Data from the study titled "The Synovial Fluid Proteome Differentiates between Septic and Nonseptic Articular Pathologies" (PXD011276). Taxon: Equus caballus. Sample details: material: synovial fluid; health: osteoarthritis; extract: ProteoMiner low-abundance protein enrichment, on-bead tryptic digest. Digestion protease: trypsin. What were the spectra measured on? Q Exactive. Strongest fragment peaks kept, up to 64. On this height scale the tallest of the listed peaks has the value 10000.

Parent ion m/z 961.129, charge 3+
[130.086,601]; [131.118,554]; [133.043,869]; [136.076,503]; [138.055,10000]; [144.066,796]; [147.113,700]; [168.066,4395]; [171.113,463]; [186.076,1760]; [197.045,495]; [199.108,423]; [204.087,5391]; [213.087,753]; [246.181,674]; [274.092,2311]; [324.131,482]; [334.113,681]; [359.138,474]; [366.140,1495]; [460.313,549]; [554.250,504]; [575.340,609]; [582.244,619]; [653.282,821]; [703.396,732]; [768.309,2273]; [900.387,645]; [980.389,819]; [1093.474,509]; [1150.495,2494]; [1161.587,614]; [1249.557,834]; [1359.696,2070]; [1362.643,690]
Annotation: {"y(1)": 147.11, "y(2)": 246.18, "y(4)": 460.31, "y(5)": 575.34, "y(6)": 703.40, "y(10)": 1161.59, "y(12)": 1359.70, "b(6)": 582.24, "b(7)": 653.28, "b(8)": 768.31, "b(10)": 980.39, "b(11)": 1093.47, "b(12)": 1150.50, "b(13)": 1249.56, "b(14)": 1362.64, "y(1)-NH3": 130.09, "a(6)": 554.25, "internal-HAD": 324.13, "internal-C[Carbamidomethyl]PT": 359.14, "C(cam) immonium": 133.04}
Suggested sequence: AGGC[Carbamidomethyl]VHADPDLGVLC[Carbamidomethyl]PTGC[Carbamidomethyl]QLQDTLVK - 0.99
Matched intensity: 37%
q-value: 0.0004
Observed mass: 2880.365 Da